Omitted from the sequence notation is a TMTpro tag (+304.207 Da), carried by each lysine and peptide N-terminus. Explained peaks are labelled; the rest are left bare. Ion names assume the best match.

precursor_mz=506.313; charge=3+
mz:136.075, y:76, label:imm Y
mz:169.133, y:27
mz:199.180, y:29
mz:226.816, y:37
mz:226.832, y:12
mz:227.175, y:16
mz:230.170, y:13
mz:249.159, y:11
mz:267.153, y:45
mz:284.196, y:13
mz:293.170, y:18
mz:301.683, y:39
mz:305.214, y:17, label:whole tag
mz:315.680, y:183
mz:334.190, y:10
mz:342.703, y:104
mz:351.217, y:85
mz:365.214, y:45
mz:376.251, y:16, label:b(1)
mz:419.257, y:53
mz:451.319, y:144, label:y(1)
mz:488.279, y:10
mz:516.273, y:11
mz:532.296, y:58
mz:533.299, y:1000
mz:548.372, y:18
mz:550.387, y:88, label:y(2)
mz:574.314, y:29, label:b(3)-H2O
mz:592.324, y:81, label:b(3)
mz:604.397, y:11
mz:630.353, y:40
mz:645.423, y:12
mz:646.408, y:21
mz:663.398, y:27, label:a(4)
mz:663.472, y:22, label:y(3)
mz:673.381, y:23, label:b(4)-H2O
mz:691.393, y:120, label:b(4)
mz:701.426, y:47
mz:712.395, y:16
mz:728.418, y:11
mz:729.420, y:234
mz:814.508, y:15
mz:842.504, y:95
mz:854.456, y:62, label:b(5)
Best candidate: AESVYLVK (confident)
PTMs: only the fixed ones; Chemical formula: C58[13C]14H119N11[15N]4O19; Share of listed intensity explained: 23%; Bond coverage: 6 of 7; Protein match: Cyclic AMP receptor protein,catabolite gene activator (Bd3056, Q6MIU2); Protein positions: 154-161

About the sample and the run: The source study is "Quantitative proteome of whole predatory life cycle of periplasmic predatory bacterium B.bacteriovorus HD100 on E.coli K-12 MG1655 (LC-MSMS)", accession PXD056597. The biological material was derived from Bdellovibrio bacteriovorus HD100. Sample conditions: strain: HD100 and K-12 MG1655; material: cell pellet; genotype: wild type; medium: Ca/HEPES buffer. Protein cleavage by trypsin. Spectrometer: Orbitrap Fusion Lumos.